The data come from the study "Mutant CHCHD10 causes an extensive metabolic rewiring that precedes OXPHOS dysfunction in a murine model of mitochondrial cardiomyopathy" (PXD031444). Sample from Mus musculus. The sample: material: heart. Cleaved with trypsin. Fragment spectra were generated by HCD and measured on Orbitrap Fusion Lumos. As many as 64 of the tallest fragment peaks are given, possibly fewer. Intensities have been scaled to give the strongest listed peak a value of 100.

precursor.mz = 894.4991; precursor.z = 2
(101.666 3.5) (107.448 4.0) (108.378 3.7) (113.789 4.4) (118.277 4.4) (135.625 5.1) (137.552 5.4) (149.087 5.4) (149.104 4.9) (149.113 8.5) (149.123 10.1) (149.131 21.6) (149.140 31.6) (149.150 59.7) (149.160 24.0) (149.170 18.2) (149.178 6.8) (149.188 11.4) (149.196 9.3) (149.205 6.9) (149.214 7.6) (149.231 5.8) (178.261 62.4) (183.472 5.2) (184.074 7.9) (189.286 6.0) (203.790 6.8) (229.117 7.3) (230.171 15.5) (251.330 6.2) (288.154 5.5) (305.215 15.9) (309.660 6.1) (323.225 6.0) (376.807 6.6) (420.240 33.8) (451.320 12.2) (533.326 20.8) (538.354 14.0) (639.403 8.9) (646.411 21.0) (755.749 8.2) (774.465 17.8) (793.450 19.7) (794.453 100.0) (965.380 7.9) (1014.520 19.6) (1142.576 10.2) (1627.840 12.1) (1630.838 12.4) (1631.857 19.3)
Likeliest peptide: (tmtpro)-DILQSC(cam)QTSK(tmtpro) - 0.99
Mass error: +5.2 ppm
Cleavages seen: 7 of 9
Protein's organism: Mus musculus
Residues whose order the peaks leave open: S5-Q7
Peak annotations: 420.240 [b1], 646.411 [b3], 533.326 [b2], 1014.520 [y6], 774.465 [b4], 305.215 [cleaved tag], 538.354 [y2], 451.320 [y1], 1142.576 [y7], 639.403 [y3]